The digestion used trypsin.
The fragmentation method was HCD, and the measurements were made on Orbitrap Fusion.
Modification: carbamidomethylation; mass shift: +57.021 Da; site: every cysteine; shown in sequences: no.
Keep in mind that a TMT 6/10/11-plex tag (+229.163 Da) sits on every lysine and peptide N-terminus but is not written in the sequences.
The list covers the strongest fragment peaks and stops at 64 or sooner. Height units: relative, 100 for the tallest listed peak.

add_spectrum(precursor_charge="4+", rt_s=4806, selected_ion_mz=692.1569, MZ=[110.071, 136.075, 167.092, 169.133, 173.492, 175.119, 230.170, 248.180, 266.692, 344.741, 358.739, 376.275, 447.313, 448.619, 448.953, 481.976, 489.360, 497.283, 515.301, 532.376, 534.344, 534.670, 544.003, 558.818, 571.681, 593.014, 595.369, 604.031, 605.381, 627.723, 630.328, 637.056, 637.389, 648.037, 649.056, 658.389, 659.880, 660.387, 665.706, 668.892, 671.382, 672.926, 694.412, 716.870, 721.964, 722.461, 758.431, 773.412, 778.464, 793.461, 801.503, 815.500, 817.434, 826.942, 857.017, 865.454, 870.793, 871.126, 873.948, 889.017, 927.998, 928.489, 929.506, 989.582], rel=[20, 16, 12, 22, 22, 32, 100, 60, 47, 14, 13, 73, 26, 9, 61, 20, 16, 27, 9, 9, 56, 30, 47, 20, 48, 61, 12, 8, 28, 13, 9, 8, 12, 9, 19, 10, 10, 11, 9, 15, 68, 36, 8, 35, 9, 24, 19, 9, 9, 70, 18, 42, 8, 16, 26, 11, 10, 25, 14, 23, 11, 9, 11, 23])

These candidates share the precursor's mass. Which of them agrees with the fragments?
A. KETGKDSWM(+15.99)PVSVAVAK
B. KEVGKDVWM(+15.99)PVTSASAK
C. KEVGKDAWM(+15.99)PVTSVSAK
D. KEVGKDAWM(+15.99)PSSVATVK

Answer: B
Matches among the b and y ions: 3 for A, 16 for B, 7 for C and 4 for D.

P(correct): 0.99
Fragment annotation: 230.170 -> tag ion, 358.739 -> b_2++, 376.275 -> y_1+, 447.313 -> y_2+, 448.953 -> b_6+++, 481.976 -> b_7+++, 534.344 -> y_3+, 544.003 -> b_8+++, 593.014 -> b_9+++, 605.381 -> y_4+, 658.389 -> b_11+++, 672.926 -> b_6++, 722.461 -> b_7++, 793.461 -> y_6+, 815.500 -> b_8++, 889.017 -> b_9++, 989.582 -> y_8+